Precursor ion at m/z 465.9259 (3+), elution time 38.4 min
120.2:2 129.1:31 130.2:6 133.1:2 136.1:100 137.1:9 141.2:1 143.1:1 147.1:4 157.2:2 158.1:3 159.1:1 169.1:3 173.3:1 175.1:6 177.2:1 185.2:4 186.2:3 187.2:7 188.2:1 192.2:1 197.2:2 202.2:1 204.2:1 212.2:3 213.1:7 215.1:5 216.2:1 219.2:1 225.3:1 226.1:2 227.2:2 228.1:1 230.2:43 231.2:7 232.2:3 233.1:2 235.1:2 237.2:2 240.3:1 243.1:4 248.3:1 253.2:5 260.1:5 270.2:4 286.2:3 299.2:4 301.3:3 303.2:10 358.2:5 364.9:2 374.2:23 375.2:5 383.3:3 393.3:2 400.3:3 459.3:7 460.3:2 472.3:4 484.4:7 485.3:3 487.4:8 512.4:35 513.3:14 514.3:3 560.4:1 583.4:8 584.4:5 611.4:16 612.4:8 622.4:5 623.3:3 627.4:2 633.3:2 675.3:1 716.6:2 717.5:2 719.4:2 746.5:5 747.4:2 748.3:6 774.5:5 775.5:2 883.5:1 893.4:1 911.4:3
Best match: LRLEVYYTKPN [0.99]
Modified residues: none | Elemental formula: C65H102N16O18 | Calculated mass: 1394.7558 Da | Mass error: +0.1 ppm | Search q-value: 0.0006 | Measured neutral mass: 1394.756 Da
Marked peaks:
* 133.1 = y1
* 136.1 = Imm-Y
* 213.1 = y2-NH3
* 230.2 = y2
* 253.2 = b2-NH3
* 270.2 = b2
* 358.2 = y3
* 383.3 = b3
* 393.3 = y6^2+
* 459.3 = y4
* 460.3 = y4 M+1
* 512.4 = b4
* 513.3 = b4 M+1
* 611.4 = b5
* 612.4 = b5 M+1
* 622.4 = y5
* 774.5 = b6
* 775.5 = b6 M+1

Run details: The sample derives from Flavobacterium sp. 316. Sample details: strain: DSM2064 (UW101); treatment: phosphate deplete; dose: 50 µM KH2PO4; medium: Minimal A medium with glucose. The proteins underwent trypsin digestion. Measurements were performed with Orbitrap Fusion ETD as the instrument. Expect fragment mass errors of up to 0.5 m/z.